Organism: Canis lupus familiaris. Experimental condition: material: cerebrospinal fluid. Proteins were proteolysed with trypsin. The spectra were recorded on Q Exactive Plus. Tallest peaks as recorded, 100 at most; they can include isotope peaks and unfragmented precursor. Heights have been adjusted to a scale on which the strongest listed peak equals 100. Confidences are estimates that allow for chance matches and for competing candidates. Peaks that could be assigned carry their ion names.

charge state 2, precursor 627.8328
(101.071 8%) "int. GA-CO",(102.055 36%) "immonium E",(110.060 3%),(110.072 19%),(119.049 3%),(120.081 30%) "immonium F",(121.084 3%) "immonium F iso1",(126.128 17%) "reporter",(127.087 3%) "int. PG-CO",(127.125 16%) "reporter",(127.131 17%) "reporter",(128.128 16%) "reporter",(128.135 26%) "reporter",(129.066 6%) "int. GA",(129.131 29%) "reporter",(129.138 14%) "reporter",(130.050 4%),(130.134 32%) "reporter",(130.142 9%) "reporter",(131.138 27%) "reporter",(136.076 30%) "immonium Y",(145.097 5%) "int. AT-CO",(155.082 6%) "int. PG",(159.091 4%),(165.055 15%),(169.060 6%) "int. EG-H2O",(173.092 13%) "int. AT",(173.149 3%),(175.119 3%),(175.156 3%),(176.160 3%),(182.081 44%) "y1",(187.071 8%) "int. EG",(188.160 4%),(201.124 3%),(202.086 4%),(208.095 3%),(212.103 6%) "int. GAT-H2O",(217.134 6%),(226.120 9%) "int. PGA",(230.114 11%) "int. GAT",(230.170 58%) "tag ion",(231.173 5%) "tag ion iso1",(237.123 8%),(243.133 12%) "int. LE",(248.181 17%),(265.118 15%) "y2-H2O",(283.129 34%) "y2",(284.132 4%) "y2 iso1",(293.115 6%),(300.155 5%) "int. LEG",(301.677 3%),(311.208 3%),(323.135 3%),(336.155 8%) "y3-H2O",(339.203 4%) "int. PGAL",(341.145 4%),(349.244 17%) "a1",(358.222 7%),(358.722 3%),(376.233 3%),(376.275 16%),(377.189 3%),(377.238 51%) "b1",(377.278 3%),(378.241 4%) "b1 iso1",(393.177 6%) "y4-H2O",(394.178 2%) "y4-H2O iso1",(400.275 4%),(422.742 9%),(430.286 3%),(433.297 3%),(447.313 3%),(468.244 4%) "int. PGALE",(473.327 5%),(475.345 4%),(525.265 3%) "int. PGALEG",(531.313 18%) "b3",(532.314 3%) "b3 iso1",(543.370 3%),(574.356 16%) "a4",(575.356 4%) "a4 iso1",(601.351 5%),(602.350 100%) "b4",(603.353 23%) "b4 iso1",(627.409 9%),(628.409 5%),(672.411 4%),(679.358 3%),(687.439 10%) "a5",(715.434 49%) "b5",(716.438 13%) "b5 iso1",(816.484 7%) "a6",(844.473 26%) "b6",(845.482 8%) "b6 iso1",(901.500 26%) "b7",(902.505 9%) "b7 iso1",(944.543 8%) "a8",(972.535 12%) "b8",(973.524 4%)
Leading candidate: [TMT6plex]-FPGALEGATY
Assignment confidence: 99%
Modifications: a TMT 6/10/11-plex tag on the N-terminus
Formula: C56[13C]4H88N11[15N]O17
Calculated monoisotopic mass: 1253.6495 Da
Precursor mass error: +1.2 ppm
Share of listed intensity explained: 82%
Bond coverage: 8 of 9
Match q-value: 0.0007
Measured neutral mass: 1253.651 Da
Residues whose order the peaks leave open: P2-G3